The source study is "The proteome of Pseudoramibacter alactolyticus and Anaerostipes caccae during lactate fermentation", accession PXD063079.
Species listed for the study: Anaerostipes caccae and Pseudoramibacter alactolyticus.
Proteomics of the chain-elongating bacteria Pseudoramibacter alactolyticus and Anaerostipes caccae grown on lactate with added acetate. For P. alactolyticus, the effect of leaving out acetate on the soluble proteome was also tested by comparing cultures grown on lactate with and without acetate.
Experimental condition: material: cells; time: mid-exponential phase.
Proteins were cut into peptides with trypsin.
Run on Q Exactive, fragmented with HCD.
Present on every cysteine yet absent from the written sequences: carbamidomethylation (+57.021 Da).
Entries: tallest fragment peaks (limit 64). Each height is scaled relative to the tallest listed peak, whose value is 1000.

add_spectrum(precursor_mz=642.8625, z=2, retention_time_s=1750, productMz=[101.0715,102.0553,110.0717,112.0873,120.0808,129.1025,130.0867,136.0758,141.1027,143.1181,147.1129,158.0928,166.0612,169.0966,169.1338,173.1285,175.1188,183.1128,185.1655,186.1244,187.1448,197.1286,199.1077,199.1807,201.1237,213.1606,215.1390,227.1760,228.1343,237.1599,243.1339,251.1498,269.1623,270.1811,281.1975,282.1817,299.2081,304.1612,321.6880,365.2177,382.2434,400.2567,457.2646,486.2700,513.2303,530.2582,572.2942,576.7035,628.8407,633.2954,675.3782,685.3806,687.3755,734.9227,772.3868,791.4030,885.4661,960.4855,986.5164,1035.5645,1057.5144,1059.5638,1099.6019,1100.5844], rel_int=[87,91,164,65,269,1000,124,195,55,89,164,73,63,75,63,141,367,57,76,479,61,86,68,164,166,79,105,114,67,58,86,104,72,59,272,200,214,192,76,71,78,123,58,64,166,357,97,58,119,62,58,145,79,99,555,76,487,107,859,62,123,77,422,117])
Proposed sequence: GKLTIEIPEER
Confidence: 99%
Elemental formula: C56H97N15O19
Theoretical neutral mass: 1283.7085 Da
Intensity explained: 52%
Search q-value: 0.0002
Protein: Uncharacterized protein (ANACAC_01344, B0MCQ2)
Taxon: Anaerostipes caccae
Precursor neutral mass: 1283.710 Da
Order taken from the database: G1-K2, E6-I7, P8-E9
Peaks accounted for: {"y1": 175.1188, "y2": 304.1612, "y4": 530.2582, "y6": 772.3868, "y7": 885.4661, "y8": 986.5164, "y9": 1099.6019, "b2": 186.1244, "b3": 299.2081, "b4": 400.2567, "y1-NH3": 158.0928, "y4-NH3": 513.2303, "b2-NH3": 169.0966, "b3-H2O": 281.1975, "b3-NH3": 282.1817, "b4-H2O": 382.2434, "int LT-CO": 187.1448, "int LT-H2O": 197.1286, "int LT": 215.1390, "int IE": 243.1339, "int LTIE": 457.2646, "imm E": 102.0553, "imm R-NH3": 112.0873}